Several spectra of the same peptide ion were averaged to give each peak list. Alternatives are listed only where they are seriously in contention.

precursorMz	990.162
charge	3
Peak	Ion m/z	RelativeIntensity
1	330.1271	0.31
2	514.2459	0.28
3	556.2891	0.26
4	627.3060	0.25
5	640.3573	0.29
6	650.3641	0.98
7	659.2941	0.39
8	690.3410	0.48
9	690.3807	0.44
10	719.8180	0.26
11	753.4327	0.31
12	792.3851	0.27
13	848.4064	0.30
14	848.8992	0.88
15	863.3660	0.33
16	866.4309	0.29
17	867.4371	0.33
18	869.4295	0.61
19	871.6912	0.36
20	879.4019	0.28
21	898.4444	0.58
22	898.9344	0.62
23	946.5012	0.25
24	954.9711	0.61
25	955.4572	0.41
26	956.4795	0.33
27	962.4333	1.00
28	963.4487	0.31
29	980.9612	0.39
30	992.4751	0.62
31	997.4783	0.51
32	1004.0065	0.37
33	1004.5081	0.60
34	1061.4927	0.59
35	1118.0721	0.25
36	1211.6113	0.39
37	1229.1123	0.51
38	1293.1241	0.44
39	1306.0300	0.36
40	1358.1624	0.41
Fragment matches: 330.1271 int(AEE) | 514.2459 b5 | 650.3641 y6 | 690.3410 y13(2+) | 848.4064 y16(2+) | 863.3660 b8 | 866.4309 y8 | 962.4333 b9 | 963.4487 b9 iso1 | 997.4783 y9 | 1004.0065 y19(2+) | 1004.5081 y19(2+) iso1 | 1061.4927 b10 | 1118.0721 y21(2+) | 1211.6113 y11
Hits:
- ALAEEGYEVVLVNSN[Deamidated]PATIMTDPGLAHR [0.50]
- ALAEEGYEVVLVN[Deamidated]SNPATIMTDPGLAHR [0.40]
These differ only in where the modification sits.

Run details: The sample analysed here came from Zea mays. These are CID spectra.